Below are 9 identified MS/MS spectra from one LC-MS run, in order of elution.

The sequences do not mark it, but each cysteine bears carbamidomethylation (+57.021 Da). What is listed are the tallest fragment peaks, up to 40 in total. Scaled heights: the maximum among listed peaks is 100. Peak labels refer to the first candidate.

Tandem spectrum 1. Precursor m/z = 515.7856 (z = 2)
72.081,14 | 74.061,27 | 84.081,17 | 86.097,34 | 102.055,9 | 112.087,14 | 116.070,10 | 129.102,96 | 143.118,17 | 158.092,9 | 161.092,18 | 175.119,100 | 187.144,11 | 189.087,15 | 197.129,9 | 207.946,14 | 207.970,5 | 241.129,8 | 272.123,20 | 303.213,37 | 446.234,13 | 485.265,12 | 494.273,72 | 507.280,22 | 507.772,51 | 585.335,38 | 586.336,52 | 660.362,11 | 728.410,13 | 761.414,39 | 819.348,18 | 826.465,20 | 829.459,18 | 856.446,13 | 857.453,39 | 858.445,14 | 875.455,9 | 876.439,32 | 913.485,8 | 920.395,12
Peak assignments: 175.12 y_1, 585.34 y_5, 189.09 b_2, 446.23 b_4, 856.45 b_8, 158.09 y_1-NH3, 272.12 b_3-H2O, 74.06 a_1, 161.09 a_2, 86.10 imm(L/I), 102.06 imm(E), 112.09 imm(R-NH3)
Leading candidate: TSTRPALER
Match confidence: strong, 90%
Backbone bonds with an ion: 3 of 8
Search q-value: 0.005
From protein: Cell division ATP-binding protein FtsE (ftsE, A0A9R0NSD5)
Residues: 13-21

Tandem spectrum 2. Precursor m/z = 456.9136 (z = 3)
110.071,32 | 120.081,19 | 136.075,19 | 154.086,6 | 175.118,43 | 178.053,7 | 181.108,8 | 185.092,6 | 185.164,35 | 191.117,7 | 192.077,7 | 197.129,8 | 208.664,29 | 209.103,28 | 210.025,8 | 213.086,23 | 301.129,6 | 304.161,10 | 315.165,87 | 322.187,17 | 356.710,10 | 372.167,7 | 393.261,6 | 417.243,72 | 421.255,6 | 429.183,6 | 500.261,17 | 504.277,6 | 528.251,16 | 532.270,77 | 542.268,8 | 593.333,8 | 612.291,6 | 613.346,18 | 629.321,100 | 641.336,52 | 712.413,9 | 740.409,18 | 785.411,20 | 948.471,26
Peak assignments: 175.12 y_1, 304.16 y_2, 417.24 y_3, 532.27 y_4, 629.32 y_5, 315.17 y_5^2+, 785.41 y_7, 948.47 y_8, 421.26 b_4, 641.34 b_6, 740.41 b_7, 612.29 y_5-NH3, 185.16 a_2, 393.26 a_4, 613.35 a_6, 712.41 a_7, 181.11 internal AH-CO, 185.09 internal PD-CO, 197.13 internal VP, 209.10 internal AH, 213.09 internal PD, 301.13 internal HY, 322.19 internal LAH, 372.17 internal AHY, 429.18 internal AHYG, 110.07 imm(H), 136.08 imm(Y)
Leading candidate: VLAHYGVPDLER
Match confidence: very strong, 99%
Backbone bonds with an ion: 8 of 11
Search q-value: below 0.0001
From protein: biotin carboxylase (RAM_21220, A0A9R0NY31)
Residues: 794-805

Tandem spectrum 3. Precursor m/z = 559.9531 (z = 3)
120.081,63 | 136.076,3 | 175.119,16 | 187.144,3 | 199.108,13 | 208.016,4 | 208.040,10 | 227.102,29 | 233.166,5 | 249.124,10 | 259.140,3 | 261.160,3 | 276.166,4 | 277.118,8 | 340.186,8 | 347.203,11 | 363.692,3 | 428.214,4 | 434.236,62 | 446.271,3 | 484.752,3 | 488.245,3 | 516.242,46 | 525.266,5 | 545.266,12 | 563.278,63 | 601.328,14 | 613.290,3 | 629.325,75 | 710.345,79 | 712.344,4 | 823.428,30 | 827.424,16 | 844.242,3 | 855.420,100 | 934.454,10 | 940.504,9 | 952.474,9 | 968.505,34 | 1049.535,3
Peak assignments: 175.12 y_1, 276.17 y_2, 347.20 y_3, 434.24 y_4, 563.28 y_5, 710.35 y_6, 823.43 y_7, 952.47 y_8, 1049.54 y_9, 525.27 y_9^2+, 516.24 b_4, 629.33 b_5, 363.69 b_6^2+, 855.42 b_7, 428.21 b_7^2+, 968.51 b_8, 484.75 b_8^2+, 259.14 y_2-NH3, 545.27 y_5-H2O, 934.45 y_8-H2O, 488.25 a_4, 601.33 a_5, 827.42 a_7, 940.50 a_8, 199.11 internal PE-CO, 227.10 internal PE, 233.17 internal LF-CO, 249.12 internal FE-CO, 261.16 internal LF, 277.12 internal FE, 340.19 internal EIP, 120.08 imm(F)
Leading candidate: TREEIPELFESATR
Match confidence: very strong, 99%
Backbone bonds with an ion: 10 of 13
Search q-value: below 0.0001
From protein: Biotin-dependent acyl-coenzyme A carboxylase alpha3 subunit (RAM_04760, A0A9R0U6B7)
Residues: 184-197

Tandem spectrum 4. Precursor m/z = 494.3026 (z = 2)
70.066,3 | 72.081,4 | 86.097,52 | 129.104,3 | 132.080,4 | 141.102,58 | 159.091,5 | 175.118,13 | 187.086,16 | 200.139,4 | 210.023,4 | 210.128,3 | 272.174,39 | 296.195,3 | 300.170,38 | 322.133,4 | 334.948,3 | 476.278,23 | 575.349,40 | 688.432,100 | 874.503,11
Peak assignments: 175.12 y_1, 476.28 y_4, 575.35 y_5, 688.43 y_6, 874.50 y_7, 300.17 b_2, 272.17 a_2, 72.08 imm(V), 86.10 imm(L/I), 159.09 imm(W)
Leading candidate: LWLVTSLR
Match confidence: very strong, 99%
Backbone bonds with an ion: 5 of 7
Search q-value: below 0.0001
From protein: M20/M25/M40 family peptidase (RAM_47260, A0A9R0P7Z8)
Residues: 202-209

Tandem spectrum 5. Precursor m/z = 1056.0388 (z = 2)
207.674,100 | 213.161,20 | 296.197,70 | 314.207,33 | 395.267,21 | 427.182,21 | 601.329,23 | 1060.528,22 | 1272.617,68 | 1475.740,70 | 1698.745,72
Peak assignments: 601.33 y_5, 1060.53 y_9, 1272.62 y_11, 213.16 b_2, 314.21 b_3, 296.20 b_3-H2O, 395.27 b_4-H2O, 427.18 internal PEAE
Leading candidate: VLTVPEAEPDWTTAPDLTR
Match confidence: strong, 90%
Backbone bonds with an ion: 5 of 18
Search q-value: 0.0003
From protein: NAD-dependent aldehyde dehydrogenase (RAM_04490, A0A9R0U6D4)
Residues: 254-272

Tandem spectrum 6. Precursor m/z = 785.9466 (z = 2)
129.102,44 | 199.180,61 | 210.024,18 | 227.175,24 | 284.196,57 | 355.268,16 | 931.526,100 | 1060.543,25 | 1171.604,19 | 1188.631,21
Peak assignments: 931.53 y_8, 1188.63 y_10, 227.18 b_2, 284.20 b_3, 129.10 y_1-H2O, 1171.60 y_10-NH3, 199.18 a_2
Leading candidate: LLGVQEPVLQEFAK
Match confidence: strong, 90%
Backbone bonds with an ion: 4 of 13
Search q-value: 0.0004
From protein: Alanine--tRNA ligase (alaS, A0A9R0NV71)
Residues: 320-333

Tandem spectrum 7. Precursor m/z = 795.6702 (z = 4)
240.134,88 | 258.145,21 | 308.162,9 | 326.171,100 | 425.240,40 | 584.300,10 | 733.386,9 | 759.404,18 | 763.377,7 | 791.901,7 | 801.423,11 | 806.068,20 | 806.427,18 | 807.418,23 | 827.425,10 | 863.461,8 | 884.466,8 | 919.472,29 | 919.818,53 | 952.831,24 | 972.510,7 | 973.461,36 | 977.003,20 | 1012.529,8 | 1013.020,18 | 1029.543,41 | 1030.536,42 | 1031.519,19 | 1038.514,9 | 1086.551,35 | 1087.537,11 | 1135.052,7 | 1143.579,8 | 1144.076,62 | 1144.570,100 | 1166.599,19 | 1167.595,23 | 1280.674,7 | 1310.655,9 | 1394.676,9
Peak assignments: 759.40 y_8, 972.51 y_11, 1029.54 y_12, 1166.60 y_13, 806.43 y_17^2+, 1143.58 y_23^2+, 326.17 b_3, 425.24 b_4, 1012.53 y_12-NH3, 1135.05 y_23-NH3^2+, 308.16 b_3-H2O, 1167.60 y_13 iso1
Leading candidate: DPLVLVEKPDSFDIFANLHGGGVSGQAGALR
Match confidence: strong, 90%
Backbone bonds with an ion: 8 of 30
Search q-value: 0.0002
From protein: Small ribosomal subunit protein uS9 (rpsI, A0A9R0U647)
Residues: 107-137

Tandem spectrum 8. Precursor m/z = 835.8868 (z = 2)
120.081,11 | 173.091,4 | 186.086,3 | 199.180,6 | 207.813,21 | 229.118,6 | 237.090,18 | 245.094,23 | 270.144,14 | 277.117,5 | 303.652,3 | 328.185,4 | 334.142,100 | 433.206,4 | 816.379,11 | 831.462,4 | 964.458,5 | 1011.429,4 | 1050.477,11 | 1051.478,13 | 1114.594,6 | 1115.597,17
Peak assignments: 237.09 y_2, 334.14 y_3, 433.21 y_4, 229.12 b_2, 328.19 b_3, 173.09 y_2-CH4SO, 270.14 y_3-CH4SO, 245.09 internal PM[Oxidation], 120.08 imm(F)
Leading candidate: EVVFFADAETEVPM[Oxidation]A
Match confidence: strong, 90%
Backbone bonds with an ion: 5 of 14
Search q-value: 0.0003
From protein: YCII-related domain-containing protein (RAM_35290, A0A9R0P3I4)
Residues: 113-127

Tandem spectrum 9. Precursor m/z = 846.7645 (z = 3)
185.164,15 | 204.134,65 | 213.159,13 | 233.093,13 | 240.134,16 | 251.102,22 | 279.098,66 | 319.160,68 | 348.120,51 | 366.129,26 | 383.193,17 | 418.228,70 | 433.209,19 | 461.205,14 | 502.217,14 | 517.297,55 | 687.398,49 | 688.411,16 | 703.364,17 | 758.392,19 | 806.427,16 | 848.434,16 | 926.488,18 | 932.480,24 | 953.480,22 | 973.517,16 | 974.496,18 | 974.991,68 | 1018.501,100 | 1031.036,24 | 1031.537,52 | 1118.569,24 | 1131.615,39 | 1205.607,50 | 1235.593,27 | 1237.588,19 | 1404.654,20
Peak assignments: 204.13 y_2, 319.16 y_3, 418.23 y_4, 517.30 y_5, 687.40 y_7, 1018.50 y_10, 279.10 b_2, 366.13 b_3, 1235.59 b_11, 348.12 b_3-H2O, 461.21 b_4-H2O, 1031.54 b_9-H2O, 251.10 a_2, 185.16 internal IV-CO, 213.16 internal IV, 383.19 internal PGEV
Leading candidate: YDSILGRFPGEVSVSDEGIVVDGK
Match confidence: strong, 90%
Backbone bonds with an ion: 9 of 23
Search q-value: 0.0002
From protein: Glyceraldehyde-3-phosphate dehydrogenase (RAM_14220, A0A9R0NVE4)
Residues: 48-71

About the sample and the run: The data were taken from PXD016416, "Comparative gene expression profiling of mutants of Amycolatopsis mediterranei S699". Sample: Amycolatopsis mediterranei S699. Cells lysed in SDS/DTT buffer with heat-freeze cycles and bead beating, acetone/TCA precipitation, trypsin digestion (in-solution or in-gel), nanoLC C18 reversed-phase with data-dependent MS/MS on an Orbitrap. The sample: material: cells. Proteolysis: trypsin. Source instrument: Q Exactive.